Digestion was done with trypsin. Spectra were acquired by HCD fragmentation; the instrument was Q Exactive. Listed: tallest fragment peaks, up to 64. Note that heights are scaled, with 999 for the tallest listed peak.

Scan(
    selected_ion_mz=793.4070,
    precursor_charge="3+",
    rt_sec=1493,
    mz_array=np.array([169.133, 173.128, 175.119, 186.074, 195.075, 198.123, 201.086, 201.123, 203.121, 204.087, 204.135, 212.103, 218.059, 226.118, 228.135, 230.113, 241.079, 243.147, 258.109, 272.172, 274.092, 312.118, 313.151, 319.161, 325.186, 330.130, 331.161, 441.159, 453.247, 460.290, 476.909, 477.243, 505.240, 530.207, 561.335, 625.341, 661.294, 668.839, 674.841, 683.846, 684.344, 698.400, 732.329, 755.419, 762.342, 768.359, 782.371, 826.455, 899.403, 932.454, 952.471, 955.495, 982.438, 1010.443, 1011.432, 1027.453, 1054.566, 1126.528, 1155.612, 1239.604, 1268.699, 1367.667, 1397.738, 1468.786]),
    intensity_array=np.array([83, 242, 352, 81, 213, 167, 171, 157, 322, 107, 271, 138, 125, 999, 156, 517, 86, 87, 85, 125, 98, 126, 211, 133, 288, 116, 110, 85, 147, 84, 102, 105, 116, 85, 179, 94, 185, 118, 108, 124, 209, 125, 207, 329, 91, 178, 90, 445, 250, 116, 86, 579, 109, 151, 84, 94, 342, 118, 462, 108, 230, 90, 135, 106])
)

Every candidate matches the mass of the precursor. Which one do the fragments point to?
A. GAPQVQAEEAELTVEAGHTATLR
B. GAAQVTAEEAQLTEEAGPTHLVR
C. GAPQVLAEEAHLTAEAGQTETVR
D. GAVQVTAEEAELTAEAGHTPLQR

Final answer: A, GAPQVQAEEAELTVEAGHTATLR. Series b and y, matched ions: 14 for A, 1 for B, 3 for C and 2 for D.

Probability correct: 98%
Labelled peaks: y1 175.119, a3 198.123, b3 226.118, int EAG 258.109, int AEE-H2O 312.118, int PQV 325.186, int AEE 330.130, b5 453.247, y4 460.290, y5 561.335, y6 698.400, y7 755.419, y8 826.455, y9 955.495, y10 1054.566, y11 1155.612, y12 1268.699, y13 1397.738, y14 1468.786